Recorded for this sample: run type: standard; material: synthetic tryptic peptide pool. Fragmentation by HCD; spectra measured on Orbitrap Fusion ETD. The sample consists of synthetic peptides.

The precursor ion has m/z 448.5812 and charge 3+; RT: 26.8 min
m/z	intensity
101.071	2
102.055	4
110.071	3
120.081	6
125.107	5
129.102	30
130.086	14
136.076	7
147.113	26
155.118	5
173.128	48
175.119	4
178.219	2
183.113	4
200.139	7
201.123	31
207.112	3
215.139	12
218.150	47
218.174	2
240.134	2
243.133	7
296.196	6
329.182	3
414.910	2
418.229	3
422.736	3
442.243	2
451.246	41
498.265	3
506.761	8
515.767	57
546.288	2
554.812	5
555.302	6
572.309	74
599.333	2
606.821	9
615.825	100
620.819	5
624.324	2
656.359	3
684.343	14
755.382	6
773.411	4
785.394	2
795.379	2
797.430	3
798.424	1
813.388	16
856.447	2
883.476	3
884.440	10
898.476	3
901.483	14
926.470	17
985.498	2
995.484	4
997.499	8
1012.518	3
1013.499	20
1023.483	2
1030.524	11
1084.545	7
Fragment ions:
147.113  y1 +K
218.150  y2 +A
418.229  y4 +AE
546.288  y6 +GA
422.736  y9(2+) +AAR
901.483  y10 +G
451.246  y10(2+)
1030.524  y11 +E
515.767  y11(2+)
572.309  y12(2+) +L
615.825  y13(2+) +S
201.123  b2 +LS
129.102  y1-H2O
130.086  y1-NH3
200.139  y2-H2O
329.182  y3-H2O
883.476  y10-H2O
442.243  y10-H2O(2+)
1012.518  y11-H2O
1013.499  y11-NH3
506.761  y11-H2O(2+)
606.821  y13-H2O(2+)
183.113  b2-H2O
296.196  b3-H2O
173.128  a2
215.139  int. LE-CO
243.133  int. LE
102.055  E immonium
Candidates, best first: {"LSLEGAARGAAEAK": "99%"}
Modifications: none; Monoisotopic mass: 1342.7205 Da; Mass error: +1.0 ppm; Intensity explained: 78%; Measured neutral mass: 1342.722 Da